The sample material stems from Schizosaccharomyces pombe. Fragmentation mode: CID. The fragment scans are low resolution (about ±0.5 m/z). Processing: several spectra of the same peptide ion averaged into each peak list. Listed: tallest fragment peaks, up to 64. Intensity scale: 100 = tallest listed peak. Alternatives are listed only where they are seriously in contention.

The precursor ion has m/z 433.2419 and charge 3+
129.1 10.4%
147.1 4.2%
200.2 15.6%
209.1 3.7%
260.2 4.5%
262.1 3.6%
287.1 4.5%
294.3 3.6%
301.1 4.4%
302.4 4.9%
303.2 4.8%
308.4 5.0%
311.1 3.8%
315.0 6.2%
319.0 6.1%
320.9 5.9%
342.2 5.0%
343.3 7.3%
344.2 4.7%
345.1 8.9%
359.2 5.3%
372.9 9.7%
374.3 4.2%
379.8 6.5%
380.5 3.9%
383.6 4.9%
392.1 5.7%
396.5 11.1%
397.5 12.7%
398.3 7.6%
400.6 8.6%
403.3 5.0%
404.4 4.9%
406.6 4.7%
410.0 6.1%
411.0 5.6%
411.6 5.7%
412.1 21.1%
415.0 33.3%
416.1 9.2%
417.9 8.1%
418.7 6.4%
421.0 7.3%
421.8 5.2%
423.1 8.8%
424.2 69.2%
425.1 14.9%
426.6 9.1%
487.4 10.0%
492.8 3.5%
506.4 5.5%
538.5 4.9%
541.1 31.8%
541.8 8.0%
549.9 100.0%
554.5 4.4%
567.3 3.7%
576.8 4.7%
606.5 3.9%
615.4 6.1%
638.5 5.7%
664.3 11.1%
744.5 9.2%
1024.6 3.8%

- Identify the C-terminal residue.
  K, lysine.

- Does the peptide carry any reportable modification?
  No, none to report.

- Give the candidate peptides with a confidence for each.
  AKPEQEQNLLK
How sure: almost certain, 99%

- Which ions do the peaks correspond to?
  - 147.1: y1
- 260.2: y2
- 487.4: y4
- 615.4: y5
- 308.4: y5²⁺
- 744.5: y6
- 372.9: y6²⁺
- 549.9: y9²⁺
- 200.2: b2
- 554.5: b5
- 342.2: b6²⁺
- 129.1: y1-H2O
- 541.1: y9-H2O²⁺
- 397.5: b7-H2O²⁺

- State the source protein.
  Uncharacterized protein C4F10.09c (SPAC4F10.09c, O36021), residues 222 to 232.

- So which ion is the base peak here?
  At m/z 549.9 the ion is y9²⁺, which denotes the last 9 residues (PEQEQNLLK), charge 2+.